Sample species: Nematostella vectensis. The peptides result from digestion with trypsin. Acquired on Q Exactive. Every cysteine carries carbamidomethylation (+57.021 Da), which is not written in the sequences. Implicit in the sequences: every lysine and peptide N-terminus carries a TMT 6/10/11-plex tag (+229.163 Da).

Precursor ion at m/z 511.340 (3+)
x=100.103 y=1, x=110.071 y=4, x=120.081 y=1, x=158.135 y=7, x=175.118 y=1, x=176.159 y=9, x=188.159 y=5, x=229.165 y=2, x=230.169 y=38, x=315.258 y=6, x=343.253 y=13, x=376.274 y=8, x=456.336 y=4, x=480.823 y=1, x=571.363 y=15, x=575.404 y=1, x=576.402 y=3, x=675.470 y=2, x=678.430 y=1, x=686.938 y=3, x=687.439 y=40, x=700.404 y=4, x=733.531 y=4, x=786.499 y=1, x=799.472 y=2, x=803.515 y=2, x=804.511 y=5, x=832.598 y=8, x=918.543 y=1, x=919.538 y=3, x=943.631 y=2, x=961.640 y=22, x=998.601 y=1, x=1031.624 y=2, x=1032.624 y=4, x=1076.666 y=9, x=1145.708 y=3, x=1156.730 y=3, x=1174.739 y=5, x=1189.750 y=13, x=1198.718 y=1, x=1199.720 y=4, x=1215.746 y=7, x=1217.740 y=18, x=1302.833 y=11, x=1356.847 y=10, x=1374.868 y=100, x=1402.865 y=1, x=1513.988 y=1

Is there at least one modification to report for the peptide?
No, none to report.

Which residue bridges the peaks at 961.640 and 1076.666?
The spacing of 115.026 matches aspartate (D), whose residue mass is 115.027.

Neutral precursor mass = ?
From (m/z − 1.00728) × 3 we get 1530.998 Da.

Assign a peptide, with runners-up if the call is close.
LIDEVKK [confident, 99%]

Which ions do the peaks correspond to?
376.274 -> y1, 733.531 -> y2, 832.598 -> y3, 961.640 -> y4, 1076.666 -> y5, 1189.750 -> y6, 343.253 -> b1, 456.336 -> b2, 571.363 -> b3, 700.404 -> b4, 799.472 -> b5, 1156.730 -> b6, 943.631 -> y4-H2O, 315.258 -> a1, 230.169 -> intact tag